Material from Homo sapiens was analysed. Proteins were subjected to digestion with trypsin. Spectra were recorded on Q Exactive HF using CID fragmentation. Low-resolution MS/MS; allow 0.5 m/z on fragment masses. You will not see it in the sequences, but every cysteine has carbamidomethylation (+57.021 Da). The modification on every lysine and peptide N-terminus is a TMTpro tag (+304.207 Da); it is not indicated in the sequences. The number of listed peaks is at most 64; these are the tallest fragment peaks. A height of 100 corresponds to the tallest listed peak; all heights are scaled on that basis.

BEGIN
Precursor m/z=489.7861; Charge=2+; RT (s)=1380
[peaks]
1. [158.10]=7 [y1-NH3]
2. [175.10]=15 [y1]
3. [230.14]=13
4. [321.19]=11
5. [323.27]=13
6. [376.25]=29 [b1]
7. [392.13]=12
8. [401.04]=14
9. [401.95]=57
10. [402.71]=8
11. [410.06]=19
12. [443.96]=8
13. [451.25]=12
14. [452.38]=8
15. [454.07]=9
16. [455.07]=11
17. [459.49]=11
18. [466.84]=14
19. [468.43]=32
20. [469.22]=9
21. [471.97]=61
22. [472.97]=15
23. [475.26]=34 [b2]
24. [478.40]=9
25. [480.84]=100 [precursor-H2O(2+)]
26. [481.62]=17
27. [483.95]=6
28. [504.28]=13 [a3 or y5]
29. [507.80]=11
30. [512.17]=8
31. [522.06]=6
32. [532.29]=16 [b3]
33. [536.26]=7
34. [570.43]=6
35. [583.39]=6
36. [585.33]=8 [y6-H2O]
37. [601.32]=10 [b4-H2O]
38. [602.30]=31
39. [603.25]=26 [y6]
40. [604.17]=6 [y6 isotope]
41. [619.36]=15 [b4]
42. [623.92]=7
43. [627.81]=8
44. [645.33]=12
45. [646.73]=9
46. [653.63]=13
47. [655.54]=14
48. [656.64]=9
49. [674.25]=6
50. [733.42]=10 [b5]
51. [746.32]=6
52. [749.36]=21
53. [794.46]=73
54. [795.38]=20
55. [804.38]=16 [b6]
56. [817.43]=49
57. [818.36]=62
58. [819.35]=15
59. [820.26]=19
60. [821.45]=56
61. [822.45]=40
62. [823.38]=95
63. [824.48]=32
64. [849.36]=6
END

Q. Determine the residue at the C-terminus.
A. R, arginine.

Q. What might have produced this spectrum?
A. AVGSNAR
Certainty: secure
Alternatives: n/a

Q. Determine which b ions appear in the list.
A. b1, b2, b3, b4, b5 and b6.

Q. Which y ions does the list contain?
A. y1 and y6.